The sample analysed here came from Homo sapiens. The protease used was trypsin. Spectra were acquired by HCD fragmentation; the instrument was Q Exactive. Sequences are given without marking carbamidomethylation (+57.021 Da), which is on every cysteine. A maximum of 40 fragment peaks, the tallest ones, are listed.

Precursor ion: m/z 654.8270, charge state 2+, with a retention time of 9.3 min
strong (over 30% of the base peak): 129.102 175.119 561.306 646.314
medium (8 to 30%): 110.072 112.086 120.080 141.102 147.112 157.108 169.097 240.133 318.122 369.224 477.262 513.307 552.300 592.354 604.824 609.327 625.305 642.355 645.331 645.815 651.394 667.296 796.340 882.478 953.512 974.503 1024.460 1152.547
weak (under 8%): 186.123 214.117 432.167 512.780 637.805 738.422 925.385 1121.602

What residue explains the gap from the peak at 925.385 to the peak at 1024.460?
That is a gap of 99.075, so it matches valine (V) (residue mass 99.068).

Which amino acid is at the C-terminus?
Arginine, symbol R.

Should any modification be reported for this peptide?
No modification to report.

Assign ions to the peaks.
175.12 y1 | 667.30 y5 | 796.34 y6 | 925.39 y7 | 1024.46 y8 | 1152.55 y9 | 642.36 b5 | 974.50 b8 | 157.11 y1-18 | 318.12 y2-17 | 432.17 y3-17 | 645.82 parent-18^2 | 646.31 parent-17^2 | 112.09 immonium R-17 | 120.08 immonium F

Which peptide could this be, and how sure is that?
RKVEEAFNCR
Conf.: very high, 99%

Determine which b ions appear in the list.
b5 and b8.

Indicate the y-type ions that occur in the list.
y1, y5, y6, y7, y8 and y9.

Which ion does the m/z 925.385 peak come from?
That peak, m/z 925.385, is y7: the last 7 residues (EEAFNCR), charge 1+.

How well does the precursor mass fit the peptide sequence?
The error is -0.8 ppm, given a calculated m/z of 654.8275.